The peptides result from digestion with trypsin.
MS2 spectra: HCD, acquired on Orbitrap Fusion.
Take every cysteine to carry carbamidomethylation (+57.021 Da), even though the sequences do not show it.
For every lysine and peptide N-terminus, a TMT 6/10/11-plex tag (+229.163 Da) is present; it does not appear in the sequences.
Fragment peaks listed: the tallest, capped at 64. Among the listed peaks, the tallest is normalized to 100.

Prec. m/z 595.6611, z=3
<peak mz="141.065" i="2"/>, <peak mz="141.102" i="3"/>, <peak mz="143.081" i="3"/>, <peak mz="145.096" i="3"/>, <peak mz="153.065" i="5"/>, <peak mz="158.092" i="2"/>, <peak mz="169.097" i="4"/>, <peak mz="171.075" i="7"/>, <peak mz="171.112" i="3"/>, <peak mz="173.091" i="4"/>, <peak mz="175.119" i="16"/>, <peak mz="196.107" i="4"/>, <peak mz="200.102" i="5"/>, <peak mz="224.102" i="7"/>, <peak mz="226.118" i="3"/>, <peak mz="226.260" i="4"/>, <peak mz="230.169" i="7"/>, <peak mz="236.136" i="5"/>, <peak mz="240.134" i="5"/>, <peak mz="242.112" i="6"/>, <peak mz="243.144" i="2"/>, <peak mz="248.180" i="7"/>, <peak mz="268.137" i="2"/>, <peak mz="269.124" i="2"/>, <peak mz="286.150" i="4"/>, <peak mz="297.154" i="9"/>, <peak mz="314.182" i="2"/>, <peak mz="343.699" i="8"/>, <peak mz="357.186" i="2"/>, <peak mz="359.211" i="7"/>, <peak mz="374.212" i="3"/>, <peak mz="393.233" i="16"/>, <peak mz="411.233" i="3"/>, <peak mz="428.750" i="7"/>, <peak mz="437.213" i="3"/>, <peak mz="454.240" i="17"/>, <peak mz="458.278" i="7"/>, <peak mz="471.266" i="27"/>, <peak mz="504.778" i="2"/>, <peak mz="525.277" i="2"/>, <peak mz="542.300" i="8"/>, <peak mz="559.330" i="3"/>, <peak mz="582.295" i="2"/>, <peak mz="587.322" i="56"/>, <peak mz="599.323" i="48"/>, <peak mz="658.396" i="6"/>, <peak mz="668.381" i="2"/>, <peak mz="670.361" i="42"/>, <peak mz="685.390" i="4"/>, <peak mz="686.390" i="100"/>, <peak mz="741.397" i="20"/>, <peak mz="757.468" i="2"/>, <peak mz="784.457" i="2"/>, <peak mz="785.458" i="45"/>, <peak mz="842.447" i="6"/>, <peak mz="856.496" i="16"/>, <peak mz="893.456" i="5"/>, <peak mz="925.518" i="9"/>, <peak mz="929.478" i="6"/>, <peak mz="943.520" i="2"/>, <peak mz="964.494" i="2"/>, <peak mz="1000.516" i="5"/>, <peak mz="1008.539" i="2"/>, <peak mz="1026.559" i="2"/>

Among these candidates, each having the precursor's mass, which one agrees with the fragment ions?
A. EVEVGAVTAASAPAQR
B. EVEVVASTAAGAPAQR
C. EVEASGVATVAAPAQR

B: EVEVVASTAAGAPAQR.

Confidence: 0.99
Peak identities:
  141.102 int. AP-CO
  143.081 int. AA
  145.096 int. TA-CO
  158.092 y1-NH3
  169.097 int. AP
  171.112 int. VA
  173.091 int. TA
  175.119 y1
  200.102 int. AQ
  226.118 int. GAP
  230.169 intact tag
  236.136 y4²⁺
  240.134 int. APA
  286.150 y2-NH3
  297.154 int. PAQ
  357.186 y3-NH3
  359.211 b1
  374.212 y3
  454.240 y4-NH3
  458.278 b2
  471.266 y4
  525.277 y5-NH3
  542.300 y5
  559.330 a3
  582.295 y6-NH3
  587.322 b3
  599.323 y6
  658.396 a4
  668.381 b4-H2O
  670.361 y7
  686.390 b4
  741.397 y8
  757.468 a5
  785.458 b5
  842.447 y9
  856.496 b6
  925.518 b7-H2O
  929.478 y10
  943.520 b7
  1000.516 y11
  1026.559 b8-H2O